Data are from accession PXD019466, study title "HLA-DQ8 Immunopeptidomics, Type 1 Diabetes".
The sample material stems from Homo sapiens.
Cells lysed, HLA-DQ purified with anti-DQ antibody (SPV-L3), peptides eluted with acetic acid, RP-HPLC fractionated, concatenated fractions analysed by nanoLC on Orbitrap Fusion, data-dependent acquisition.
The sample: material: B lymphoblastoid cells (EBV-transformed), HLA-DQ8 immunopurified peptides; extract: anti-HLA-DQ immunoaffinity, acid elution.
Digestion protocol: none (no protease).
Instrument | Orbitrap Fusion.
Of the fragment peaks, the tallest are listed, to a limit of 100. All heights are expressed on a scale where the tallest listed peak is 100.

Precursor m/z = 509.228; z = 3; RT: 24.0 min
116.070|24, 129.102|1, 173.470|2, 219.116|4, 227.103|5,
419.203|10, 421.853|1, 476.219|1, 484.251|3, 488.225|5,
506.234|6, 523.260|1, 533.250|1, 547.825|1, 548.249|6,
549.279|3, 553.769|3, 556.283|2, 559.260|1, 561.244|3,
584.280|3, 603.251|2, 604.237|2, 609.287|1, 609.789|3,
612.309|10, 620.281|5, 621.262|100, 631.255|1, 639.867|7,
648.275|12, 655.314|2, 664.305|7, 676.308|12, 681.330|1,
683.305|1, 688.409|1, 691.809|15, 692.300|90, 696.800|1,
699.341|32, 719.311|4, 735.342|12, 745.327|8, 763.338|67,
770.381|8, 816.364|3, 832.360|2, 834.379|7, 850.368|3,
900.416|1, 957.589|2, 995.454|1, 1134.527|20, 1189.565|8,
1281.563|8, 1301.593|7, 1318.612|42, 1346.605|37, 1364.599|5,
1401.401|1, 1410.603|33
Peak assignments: 116.070: y1, 227.103: y2-H2O, 419.203: b3, 484.251: y4-CH4SO, 488.225: b4-H2O, 506.234: b4, 548.249: y4, 559.260: b10-NH3²⁺, 561.244: QRM[+15.9949]E internal, 603.251: b5-H2O, 604.237: b5-NH3, 612.309: y5-CH4SO, 621.262: b5, 664.305: a6, 676.308: y5, 692.300: b6, 696.800: b12-H2O²⁺, 699.341: y6-CH4SO, 735.342: a7, 745.327: b7-H2O, 763.338: b7, 770.381: y7-CH4SO, 816.364: y7-H2O, 832.360: b8-H2O, 834.379: y7, 850.368: b8, 1134.527: b10, 1281.563: b11, 1346.605: b12-CH4SO, 1410.603: b12
Putative IDs:
#1 RFDSDAASQRM[+15.9949]EP | confident
Chemical formula: C61H96N20O24S; Cleavages seen: 10 of 12; From protein: HLA class I histocompatibility antigen, A alpha chain (HLA-A, P04439); Position in protein: 59-71; Residues whose order the peaks leave open: R1-D3